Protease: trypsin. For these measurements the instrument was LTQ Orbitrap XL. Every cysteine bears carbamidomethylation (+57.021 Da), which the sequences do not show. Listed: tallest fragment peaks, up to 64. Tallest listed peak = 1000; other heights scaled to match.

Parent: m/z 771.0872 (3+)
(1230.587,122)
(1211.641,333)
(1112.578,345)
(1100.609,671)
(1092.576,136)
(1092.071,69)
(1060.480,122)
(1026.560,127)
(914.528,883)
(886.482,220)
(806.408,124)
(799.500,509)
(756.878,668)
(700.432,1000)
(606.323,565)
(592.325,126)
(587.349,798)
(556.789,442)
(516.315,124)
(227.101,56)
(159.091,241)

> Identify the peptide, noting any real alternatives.
KMVERELPEVWDVLAEVIR (confident, 99%)

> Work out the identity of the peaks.
516.315 → y4
587.349 → y5
700.432 → y6
799.500 → y7
914.528 → y8
1100.609 → y9
1026.560 → y17 2+
1092.071 → y18 2+
886.482 → b7
1112.578 → b9
556.789 → b9 2+
1211.641 → b10
606.323 → b10 2+
756.878 → b12 2+
806.408 → b13 2+
227.101 → internal PE
159.091 → W immonium
1092.576 → y18 2+ 13C

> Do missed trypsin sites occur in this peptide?
Count: 2. Location: after K1 and R5.

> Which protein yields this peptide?
DNA-directed RNA polymerase subunit beta' (rpoC, Q88QP1), residues 399 to 417.